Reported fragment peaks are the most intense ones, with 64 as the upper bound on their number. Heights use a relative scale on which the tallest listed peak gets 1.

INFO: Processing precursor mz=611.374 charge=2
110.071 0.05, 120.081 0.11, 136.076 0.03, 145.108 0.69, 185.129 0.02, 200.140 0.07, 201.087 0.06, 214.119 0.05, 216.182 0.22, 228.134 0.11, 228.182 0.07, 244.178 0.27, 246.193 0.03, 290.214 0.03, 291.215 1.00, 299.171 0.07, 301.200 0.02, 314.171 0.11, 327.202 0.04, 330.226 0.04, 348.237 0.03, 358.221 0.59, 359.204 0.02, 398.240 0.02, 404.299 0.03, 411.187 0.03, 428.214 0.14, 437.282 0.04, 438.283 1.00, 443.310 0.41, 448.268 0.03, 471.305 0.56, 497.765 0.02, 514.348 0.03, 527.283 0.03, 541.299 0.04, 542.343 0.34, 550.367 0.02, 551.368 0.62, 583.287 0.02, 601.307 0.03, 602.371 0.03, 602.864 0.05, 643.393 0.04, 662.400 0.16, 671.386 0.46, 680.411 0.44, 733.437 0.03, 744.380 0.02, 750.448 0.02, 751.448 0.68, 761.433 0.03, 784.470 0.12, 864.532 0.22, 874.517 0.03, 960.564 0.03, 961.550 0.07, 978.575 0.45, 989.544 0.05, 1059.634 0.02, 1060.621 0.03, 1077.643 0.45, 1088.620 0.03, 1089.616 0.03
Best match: (itraq4)-VNLAELFK(itraq4)
Estimated confidence: very strong, 99%
Other contenders: n/a
Mods: an iTRAQ 4-plex tag on the N-terminus and an iTRAQ 4-plex tag on K8; Theoretical neutral mass: 1220.7372 Da; Bonds covered: 7 of 7; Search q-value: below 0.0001; Source protein: Peroxiredoxin-5, mitochondrial (Prdx5, P99029); Taxon: Mus musculus
Annotated peaks:
y1 291.215
y2 438.283
y3 551.368
y4 680.411
y5 751.448
y6 864.532
y7 978.575
b1 244.178
b2 358.221
b3 471.305
b4 542.343
b5 671.386
b6 784.470
y4-H2O 662.400
y5-H2O 733.437
y7-H2O 960.564
y7-NH3 961.550
a1 216.182
a2 330.226
a3 443.310
a4 514.348
a5 643.393
p-H2O^2 602.371
p-NH3^2 602.864
int(LA) 185.129
int(NL-CO) 200.140
int(AE) 201.087
int(NL) 228.134
int(NLA) 299.171
int(LAE) 314.171
int(NLAE) 428.214
Imm-F 120.081
cleaved tag 145.108

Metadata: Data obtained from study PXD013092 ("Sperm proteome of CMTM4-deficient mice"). Origin (species): Mus musculus. Recorded for this sample: material: sperm; itraq mix: Cmtm4 knockout and wild type. The digest was prepared with trypsin. Spectra from Q Exactive.